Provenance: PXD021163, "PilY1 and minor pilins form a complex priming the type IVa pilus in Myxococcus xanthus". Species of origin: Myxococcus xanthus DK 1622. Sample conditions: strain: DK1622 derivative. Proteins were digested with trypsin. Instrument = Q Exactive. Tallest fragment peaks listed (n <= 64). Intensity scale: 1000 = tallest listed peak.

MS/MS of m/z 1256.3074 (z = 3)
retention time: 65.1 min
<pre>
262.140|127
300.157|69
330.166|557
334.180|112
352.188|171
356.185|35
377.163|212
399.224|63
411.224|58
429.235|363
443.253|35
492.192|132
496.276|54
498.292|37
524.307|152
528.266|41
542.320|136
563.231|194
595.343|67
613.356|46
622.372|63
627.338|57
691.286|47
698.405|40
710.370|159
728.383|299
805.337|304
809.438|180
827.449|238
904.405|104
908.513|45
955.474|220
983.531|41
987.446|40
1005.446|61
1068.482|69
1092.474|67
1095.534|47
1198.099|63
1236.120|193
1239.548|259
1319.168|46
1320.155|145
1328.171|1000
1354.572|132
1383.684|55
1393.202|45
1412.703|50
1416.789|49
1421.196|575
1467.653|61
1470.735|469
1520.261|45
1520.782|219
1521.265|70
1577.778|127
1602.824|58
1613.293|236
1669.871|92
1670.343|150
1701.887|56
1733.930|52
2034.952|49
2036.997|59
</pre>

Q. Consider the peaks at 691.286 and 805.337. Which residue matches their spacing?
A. Here the gap is 114.051, a match for asparagine (N) with its residue mass of 114.043.

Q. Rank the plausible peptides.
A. TVEVLADVVGEPSPALRPGALVELDFSTVNQADDDK
Chance of being right: 0.99

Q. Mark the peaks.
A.
262.14 → y2
377.16 → y3
492.19 → y4
563.23 → y5
691.29 → y6
805.34 → y7
904.41 → y8
1005.45 → y9
1092.47 → y10
1239.55 → y11
1354.57 → y12
1467.65 → y13
1095.53 → y20++
1236.12 → y23++
1328.17 → y25++
1421.20 → y27++
1470.74 → y28++
1520.26 → y29++
1577.78 → y30++
1613.29 → y31++
330.17 → b3
429.24 → b4
542.32 → b5
613.36 → b6
728.38 → b7
827.45 → b8
983.53 → b10
1733.93 → b17
1602.82 → b31++
987.45 → y9-H2O
1319.17 → y25-H2O++
1383.68 → y26-H2O++
1412.70 → y27-NH3++
411.22 → b4-H2O
524.31 → b5-H2O
595.34 → b6-H2O
710.37 → b7-H2O
809.44 → b8-H2O
908.51 → b9-H2O
300.16 → LAD internal
399.22 → VLAD internal